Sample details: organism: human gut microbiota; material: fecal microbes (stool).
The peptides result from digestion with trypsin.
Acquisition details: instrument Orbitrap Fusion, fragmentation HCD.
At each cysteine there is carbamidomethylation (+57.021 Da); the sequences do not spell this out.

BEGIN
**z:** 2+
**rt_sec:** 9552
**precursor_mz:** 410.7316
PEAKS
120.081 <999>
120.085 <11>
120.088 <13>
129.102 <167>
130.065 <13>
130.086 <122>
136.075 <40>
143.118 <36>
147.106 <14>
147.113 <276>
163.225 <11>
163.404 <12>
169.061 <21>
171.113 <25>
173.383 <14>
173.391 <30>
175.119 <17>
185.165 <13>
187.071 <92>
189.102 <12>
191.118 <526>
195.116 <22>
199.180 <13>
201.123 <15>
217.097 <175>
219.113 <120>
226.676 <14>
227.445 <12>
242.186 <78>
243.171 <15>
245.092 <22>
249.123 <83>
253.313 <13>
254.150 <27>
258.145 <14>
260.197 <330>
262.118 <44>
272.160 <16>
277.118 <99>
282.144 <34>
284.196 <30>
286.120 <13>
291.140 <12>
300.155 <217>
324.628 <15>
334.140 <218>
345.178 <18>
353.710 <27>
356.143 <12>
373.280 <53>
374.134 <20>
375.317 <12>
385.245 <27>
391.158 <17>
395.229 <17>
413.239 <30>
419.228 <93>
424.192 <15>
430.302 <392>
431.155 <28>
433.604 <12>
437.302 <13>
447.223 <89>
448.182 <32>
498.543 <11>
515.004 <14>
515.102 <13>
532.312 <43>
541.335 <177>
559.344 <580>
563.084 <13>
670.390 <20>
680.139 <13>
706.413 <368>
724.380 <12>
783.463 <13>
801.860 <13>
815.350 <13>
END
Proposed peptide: (+43.01)-AFEGLLK (confidence 0.80)
Neutral mass: 819.449 Da
Fragment ions:
120.08: Imm-F
129.10: y1-H2O
130.09: y1-NH3
143.12: internal GL-CO
147.11: y1
169.06: internal EG-H2O
171.11: internal GL
187.07: internal EG
242.19: y2-H2O
243.17: y2-NH3
249.12: internal FE-CO
260.20: y2
262.12: b2
277.12: internal FE
282.14: internal EGL-H2O
284.20: internal GLL
300.16: internal EGL
334.14: internal FEG
353.71: y6^2
373.28: y3
391.16: b3
413.24: internal EGLL
430.30: y4
447.22: internal FEGL
448.18: b4
541.34: y5-H2O
559.34: y5
706.41: y6